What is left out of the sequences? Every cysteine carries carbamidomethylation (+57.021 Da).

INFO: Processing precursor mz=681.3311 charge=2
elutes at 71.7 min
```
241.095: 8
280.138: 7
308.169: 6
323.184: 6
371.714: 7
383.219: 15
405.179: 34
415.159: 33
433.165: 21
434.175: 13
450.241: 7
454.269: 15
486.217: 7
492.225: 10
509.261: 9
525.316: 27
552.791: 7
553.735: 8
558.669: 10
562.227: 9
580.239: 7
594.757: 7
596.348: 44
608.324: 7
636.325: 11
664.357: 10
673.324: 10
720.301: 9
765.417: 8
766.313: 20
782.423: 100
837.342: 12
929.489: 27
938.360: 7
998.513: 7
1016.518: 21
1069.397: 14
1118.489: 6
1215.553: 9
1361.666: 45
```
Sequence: [Gln->pyro-Glu]-QSFSFWAAAHVK, 99%
Modifications: cyclisation to pyroglutamate on the N-terminus; Calculated mass: 1360.6564 Da; Share of listed intensity explained: 58%; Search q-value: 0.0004; Measured neutral mass: 1360.648 Da; Stretches of unproven order: Q1-F3, A9-V11
Interpreted peaks: 782.423 y7; 596.348 y6; 415.159 b4-H2O; 525.316 y5; 929.489 y8; 433.165 b4; 1016.518 y9; 766.313 b6; 454.269 y4; 837.342 b7; 1215.553 b11; 562.227 b5-H2O; 765.417 y7-NH3; 280.138 AAH internal; 998.513 y9-H2O; 580.239 b5; 308.169 AHV internal

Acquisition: Protein digestion was performed with trypsin. Acquired on timsTOF Pro.